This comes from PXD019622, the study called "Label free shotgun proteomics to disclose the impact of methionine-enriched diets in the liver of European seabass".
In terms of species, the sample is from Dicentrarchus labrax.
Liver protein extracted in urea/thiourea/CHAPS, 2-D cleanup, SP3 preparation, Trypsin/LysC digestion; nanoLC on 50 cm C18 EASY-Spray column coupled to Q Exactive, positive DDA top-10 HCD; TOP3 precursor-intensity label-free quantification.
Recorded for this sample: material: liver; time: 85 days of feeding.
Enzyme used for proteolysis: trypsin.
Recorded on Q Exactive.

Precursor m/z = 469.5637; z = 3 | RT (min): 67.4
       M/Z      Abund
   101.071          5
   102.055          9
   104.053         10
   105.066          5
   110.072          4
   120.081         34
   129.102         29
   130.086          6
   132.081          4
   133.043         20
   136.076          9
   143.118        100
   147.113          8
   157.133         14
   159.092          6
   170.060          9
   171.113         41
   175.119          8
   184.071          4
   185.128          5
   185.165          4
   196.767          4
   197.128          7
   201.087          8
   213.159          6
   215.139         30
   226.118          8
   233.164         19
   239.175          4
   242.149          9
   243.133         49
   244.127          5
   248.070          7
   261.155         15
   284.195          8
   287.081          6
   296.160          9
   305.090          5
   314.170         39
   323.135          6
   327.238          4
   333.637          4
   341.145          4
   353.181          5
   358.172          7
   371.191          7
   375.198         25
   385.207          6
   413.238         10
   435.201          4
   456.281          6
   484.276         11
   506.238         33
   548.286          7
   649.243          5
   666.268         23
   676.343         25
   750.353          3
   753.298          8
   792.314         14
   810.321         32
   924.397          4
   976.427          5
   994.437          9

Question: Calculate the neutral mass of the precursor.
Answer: Taking the proton mass 1.00728 off the m/z and then multiplying by 3 gives 1405.669 Da.

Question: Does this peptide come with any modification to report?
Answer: Modified: yes (carbamidomethylation on C9).

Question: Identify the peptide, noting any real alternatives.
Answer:
- AVLEALGSC[+57.0215]MNNK (0.99)

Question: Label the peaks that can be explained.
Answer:
y1 +K: 147.113
y2 +N: 261.155
y3 +N: 375.198
y4 +M: 506.238
y5 +C[+57.0215]: 666.268
y5++: 333.637
y6 +S: 753.298
y7 +G: 810.321
y9 +AL: 994.437
b2 +AV: 171.113
b3 +L: 284.195
b4 +E: 413.238
b5 +A: 484.276
y1-H2O: 129.102
y1-NH3: 130.086
y2-NH3: 244.127
y3-NH3: 358.172
y5-NH3: 649.243
y7-H2O: 792.314
y9-H2O: 976.427
a2: 143.118
a5: 456.281
internal AL-CO: 157.133
internal AL: 185.128
internal VL-CO: 185.165
internal EA: 201.087
internal VL: 213.159
internal LE-CO: 215.139
internal ALG: 242.149
internal LE: 243.133
internal SC[+57.0215]: 248.070
internal GSC[+57.0215]-H2O: 287.081
internal LEA-H2O: 296.160
internal GSC[+57.0215]: 305.090
internal LEA: 314.170
internal EALG: 371.191
E immonium: 102.055
M immonium: 104.053
C(cam) immonium: 133.043

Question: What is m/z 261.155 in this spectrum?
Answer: What appears at m/z 261.155 is y2, namely the last 2 residues (NK), charge 1+.

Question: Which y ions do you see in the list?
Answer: y1, y2, y3, y4, y5, y6, y7 and y9.

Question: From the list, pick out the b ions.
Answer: b2, b3, b4 and b5.